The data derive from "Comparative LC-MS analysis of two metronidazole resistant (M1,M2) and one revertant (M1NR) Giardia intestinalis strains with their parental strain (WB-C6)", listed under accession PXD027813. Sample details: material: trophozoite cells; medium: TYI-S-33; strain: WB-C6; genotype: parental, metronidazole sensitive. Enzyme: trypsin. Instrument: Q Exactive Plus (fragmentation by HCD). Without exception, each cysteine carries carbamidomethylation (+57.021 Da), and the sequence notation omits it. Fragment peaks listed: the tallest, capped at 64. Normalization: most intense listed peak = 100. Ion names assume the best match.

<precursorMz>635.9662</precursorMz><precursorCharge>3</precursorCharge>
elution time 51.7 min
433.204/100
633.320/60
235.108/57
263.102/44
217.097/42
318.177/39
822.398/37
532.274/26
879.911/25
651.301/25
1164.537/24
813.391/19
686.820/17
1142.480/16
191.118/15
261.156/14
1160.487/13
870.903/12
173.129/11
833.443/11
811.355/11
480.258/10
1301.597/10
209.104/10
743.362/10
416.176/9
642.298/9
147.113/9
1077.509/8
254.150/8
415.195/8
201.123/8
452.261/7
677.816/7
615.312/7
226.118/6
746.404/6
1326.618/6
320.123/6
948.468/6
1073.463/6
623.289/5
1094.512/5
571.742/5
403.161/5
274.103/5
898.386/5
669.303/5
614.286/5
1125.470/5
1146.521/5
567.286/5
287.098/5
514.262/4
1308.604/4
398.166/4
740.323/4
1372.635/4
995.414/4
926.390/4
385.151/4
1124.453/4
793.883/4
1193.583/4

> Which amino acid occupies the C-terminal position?
Lysine [K].

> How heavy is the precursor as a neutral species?
Result 1904.877 Da; calc: (m/z − 1.00728) × 3.

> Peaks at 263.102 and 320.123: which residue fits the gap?
The peaks are 57.021 apart, matching glycine (G) with residue mass 57.021.

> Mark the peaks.
147.113	y1
261.156	y2
318.177	y3
433.204	y4
532.274	y5
633.320	y6
746.404	y7
833.443	y8
948.468	y9
1077.509	y10
1164.537	y11
1301.597	y12
651.301	y12^2
1372.635	y13
686.820	y13^2
743.362	y14^2
793.883	y15^2
822.398	y16^2
879.911	y17^2
263.102	b2
320.123	b3
415.195	b8^2
1073.463	b10
1160.487	b11
416.176	y4-17
615.312	y6-18
1146.521	y11-18
642.298	y12-18^2
677.816	y13-18^2
813.391	y16-18^2
870.903	y17-18^2
403.161	b4-18
1142.480	b11-18
571.742	b11-18^2
235.108	a2
173.129	SI-28 internal
201.123	SI internal
209.104	AH internal
274.103	DGT internal
287.098	N[Deamidated]GN internal

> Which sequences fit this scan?
FDGTIAHSEDSITVN[Deamidated]GNK
Est. probability: 0.99

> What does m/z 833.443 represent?
m/z: 833.443 | Ion: y8 | Description: the last 8 residues (SITVNGNK), charge 1+

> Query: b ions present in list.
b2, b3, b8, b10 and b11.

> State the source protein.
Glyceraldehyde-3-phosphate dehydrogenase 1 (GAP1, P53429, Giardia intestinalis), residues 55 to 72.